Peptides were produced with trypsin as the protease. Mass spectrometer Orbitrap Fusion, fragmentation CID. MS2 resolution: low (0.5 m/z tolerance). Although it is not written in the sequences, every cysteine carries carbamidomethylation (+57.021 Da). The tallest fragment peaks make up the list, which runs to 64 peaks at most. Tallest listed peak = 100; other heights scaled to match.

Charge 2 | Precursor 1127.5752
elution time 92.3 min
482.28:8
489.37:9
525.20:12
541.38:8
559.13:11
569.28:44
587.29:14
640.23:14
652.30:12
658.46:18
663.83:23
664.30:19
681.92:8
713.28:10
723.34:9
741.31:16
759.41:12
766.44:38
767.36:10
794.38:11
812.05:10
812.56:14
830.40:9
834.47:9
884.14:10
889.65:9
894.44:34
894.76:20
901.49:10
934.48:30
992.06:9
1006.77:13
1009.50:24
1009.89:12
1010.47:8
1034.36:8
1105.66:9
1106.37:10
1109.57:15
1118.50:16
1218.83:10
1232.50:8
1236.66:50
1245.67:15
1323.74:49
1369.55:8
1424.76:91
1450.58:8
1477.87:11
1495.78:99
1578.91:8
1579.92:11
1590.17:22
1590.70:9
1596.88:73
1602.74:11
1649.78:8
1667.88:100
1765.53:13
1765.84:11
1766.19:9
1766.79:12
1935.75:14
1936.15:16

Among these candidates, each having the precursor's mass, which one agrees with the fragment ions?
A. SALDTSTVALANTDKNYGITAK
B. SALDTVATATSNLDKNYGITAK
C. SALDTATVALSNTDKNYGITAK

The peptide is SALDTVATATSNLDKNYGITAK (B).

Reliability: 99%
Peak annotations:
  489.37 y5
  652.30 y6
  766.44 y7
  894.44 y8
  1009.50 y9
  1236.66 y11
  1323.74 y12
  1424.76 y13
  1495.78 y14
  1596.88 y15
  1667.88 y16
  834.47 y16++
  884.14 y17++
  934.48 y18++
  992.06 y19++
  587.29 b6
  658.46 b7
  759.41 b8
  830.40 b9
  1245.67 b13
  1602.74 b16
  1765.84 b17
  1105.66 y10-NH3
  569.28 b6-H2O
  741.31 b8-H2O
  812.56 b9-H2O
  1118.50 p-H2O++
  767.36 y7 iso1